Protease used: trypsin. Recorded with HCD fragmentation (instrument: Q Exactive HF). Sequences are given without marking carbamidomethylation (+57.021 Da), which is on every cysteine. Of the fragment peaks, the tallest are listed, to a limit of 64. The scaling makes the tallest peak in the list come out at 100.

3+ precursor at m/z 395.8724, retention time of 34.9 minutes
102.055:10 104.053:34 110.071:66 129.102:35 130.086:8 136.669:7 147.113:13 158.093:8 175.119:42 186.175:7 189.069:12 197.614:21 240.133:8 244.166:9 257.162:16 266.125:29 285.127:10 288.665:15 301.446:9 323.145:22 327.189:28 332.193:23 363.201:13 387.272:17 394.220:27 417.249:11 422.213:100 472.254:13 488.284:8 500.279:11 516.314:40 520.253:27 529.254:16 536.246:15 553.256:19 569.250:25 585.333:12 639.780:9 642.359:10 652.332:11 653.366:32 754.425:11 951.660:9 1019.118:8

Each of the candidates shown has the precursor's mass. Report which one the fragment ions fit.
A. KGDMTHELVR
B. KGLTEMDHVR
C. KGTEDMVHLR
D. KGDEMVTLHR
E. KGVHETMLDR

KGDMTHELVR, labeled A. For the b and y ions, the match counts are 7 for A, 2 for B, 3 for C, 2 for D and 3 for E.

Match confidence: very strong
Fragment ions: 175.119 -> y1 +R, 387.272 -> y3 +LV, 516.314 -> y4 +E, 653.366 -> y5 +H, 327.189 -> y5++, 754.425 -> y6 +T, 529.254 -> y9++ +GDM, 158.093 -> y1-NH3, 257.162 -> y2-NH3, 520.253 -> y9-H2O++, 102.055 -> immonium E, 104.053 -> immonium M, 110.071 -> immonium H